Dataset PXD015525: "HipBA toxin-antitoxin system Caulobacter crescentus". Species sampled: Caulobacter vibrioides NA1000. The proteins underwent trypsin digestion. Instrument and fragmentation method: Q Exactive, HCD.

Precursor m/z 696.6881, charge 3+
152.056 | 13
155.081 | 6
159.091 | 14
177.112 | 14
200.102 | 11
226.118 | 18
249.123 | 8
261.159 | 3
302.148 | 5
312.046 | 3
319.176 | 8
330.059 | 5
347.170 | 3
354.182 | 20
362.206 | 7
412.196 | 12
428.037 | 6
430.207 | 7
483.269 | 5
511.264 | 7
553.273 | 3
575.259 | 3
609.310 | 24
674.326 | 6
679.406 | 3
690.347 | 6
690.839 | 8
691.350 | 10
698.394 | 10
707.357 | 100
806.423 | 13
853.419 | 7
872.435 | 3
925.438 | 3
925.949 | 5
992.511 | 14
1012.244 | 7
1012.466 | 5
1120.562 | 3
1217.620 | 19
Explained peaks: 707.357: y7 | 354.182: y7^2 | 806.423: y8 +V | 992.511: y9 +W | 1120.562: y10 +Q | 1217.620: y11 +P | 609.310: y11^2 | 690.839: y12^2 +Y | 200.102: b3 +AGA | 347.170: b4 +F | 430.207: b5-18 | 853.419: b8-18 | 319.176: a4 | 155.081: PG internal | 226.118: PQ internal | 249.123: FT internal | 261.159: FL internal | 362.206: TFL internal | 412.196: PQW internal | 511.264: PQWV internal | 575.259: YPQW internal | 159.091: imm. W
Assignment: AGAFTFLYPQWVPGGHSPR (confident)
Mods: none
Chemical formula: C100H138N26O24
Calculated monoisotopic mass: 2087.0377 Da
Precursor mass error: +2.3 ppm
Intensity explained: 74%
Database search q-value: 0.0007
Protein match: M61 glycyl aminopeptidase (CCNA_03146, A0A0H3CCH2)
Location: 82-100
Observed mass: 2087.042 Da